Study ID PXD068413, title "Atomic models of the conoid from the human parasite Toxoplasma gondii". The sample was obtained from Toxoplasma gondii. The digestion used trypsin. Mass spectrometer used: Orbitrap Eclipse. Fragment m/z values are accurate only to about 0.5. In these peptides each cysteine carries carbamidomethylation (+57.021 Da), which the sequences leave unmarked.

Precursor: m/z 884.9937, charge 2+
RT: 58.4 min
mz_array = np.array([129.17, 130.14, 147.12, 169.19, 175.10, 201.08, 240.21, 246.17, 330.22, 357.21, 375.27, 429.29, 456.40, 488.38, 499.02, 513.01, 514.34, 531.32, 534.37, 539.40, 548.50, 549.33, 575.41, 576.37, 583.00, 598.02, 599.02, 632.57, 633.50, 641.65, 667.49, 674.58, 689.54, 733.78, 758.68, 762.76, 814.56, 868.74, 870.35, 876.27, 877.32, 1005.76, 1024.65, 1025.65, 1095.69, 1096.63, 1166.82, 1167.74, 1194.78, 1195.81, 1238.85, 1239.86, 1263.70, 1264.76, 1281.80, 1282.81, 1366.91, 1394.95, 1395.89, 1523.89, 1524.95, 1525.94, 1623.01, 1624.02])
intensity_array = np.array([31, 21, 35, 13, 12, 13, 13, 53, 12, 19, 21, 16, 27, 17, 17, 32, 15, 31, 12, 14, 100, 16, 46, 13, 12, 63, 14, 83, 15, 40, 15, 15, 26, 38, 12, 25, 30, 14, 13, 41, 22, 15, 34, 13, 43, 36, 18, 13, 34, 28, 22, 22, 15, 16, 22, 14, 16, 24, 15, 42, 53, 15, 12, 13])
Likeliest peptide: SSEARPVSPLAVSLEVK
Match probability: 99%
Next best: none
Matched intensity: 66%
Cleavages seen: 12 of 16
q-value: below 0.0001
Protein: Uncharacterized protein (TGRH88_046610, A0A7J6JZX6)
Position in protein: 825-841
Organism: Toxoplasma gondii
Measured neutral mass: 1767.973 Da
Assigned peaks:
129.17  y1-H2O
147.12  y1 or a2
175.10  b2
246.17  y2
357.21  b4-H2O
375.27  b4 or y3
456.40  b9^2+
488.38  y4
513.01  b10^2+ or y10-H2O^2+
514.34  b5-NH3
531.32  b5
548.50  b11^2+
575.41  y5
576.37  y5 M+1
598.02  b12^2+
641.65  b13^2+
674.58  y6
733.78  y14^2+
814.56  b8
876.27  precursor-H2O^2+
1024.65  b10
1095.69  b11
1096.63  b11 M+1
1194.78  b12
1195.81  b12 M+1
1238.85  y12
1263.70  b13-H2O
1264.76  b13-NH3
1281.80  b13
1282.81  b13 M+1
1366.91  a14
1394.95  y13
1395.89  y13 M+1
1523.89  b15
1623.01  b16
1624.02  b16 M+1